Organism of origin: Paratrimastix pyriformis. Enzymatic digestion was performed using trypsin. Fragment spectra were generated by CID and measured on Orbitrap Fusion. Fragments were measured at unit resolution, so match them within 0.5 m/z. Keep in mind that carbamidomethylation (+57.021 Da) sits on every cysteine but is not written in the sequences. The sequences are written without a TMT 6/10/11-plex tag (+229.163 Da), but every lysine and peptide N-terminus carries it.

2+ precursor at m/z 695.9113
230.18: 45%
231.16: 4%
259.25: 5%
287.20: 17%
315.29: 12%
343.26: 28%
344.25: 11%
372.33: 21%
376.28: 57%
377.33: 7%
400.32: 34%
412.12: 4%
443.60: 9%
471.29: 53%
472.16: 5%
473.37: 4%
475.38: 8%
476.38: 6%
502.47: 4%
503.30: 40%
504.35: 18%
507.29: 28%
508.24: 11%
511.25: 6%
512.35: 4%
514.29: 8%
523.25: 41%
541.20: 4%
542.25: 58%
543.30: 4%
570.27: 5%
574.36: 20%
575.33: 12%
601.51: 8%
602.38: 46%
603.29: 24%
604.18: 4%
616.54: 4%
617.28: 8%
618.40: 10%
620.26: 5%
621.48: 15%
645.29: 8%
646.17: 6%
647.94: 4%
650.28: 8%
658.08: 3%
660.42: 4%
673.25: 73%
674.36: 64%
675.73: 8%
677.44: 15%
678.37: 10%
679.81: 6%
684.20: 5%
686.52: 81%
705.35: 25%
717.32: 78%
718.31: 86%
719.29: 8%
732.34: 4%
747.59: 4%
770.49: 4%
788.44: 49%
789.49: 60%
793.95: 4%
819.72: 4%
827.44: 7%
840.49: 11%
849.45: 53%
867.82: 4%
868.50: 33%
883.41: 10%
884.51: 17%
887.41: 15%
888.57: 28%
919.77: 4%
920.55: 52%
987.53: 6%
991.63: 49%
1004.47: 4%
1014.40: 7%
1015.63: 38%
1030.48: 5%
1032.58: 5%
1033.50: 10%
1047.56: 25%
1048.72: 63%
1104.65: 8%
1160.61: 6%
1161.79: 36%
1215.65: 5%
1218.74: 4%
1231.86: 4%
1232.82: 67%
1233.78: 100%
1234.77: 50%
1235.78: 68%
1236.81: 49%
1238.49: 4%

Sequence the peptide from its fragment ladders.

The precursor ion at m/z 695.9113 carries charge 2+, so its neutral mass is 1389.808 Da.

y ions, from the C-terminus, starting at water plus a proton (19.018):
y1 376.28: +357.26 = K(+229.16)
y2 523.25: +146.97 = F
y3 686.52: +163.27 = Y
y4 849.45: +162.93 = Y
y5 920.55: +71.10 = A
y6 991.63: +71.08 = A
y7 1104.65: +113.02 = L/I
End of the y ladder to MH+: 286.17 = G with the terminal +229.16

b-ion ladder, read starting at the N-terminus, from a single proton (1.007):
b1 287.20: +286.19 = G with the terminal +229.16
b2 400.32: +113.12 = L/I
b3 471.29: +70.97 = A
b4 542.25: +70.96 = A
b5 705.35: +163.10 = Y
b6 868.50: +163.15 = Y
b7 1015.63: +147.13 = F
From the last b ion to the whole peptide (MH+, less water): 357.17 = K(+229.16)

Match: GLAAYYFK, calculated mass 1389.806 Da. The ladders do not distinguish L from I.

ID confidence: 0.99
Annotated peaks: 259.25 -> a1, 287.20 -> b1, 372.33 -> a2, 376.28 -> y1, 377.33 -> y1 13C, 400.32 -> b2, 471.29 -> b3, 472.16 -> b3 13C, 523.25 -> y2, 542.25 -> b4, 543.30 -> b4 13C, 677.44 -> a5, 686.52 -> y3, 705.35 -> b5, 840.49 -> a6, 849.45 -> y4, 868.50 -> b6, 920.55 -> y5, 987.53 -> a7, 991.63 -> y6, 1015.63 -> b7, 1104.65 -> y7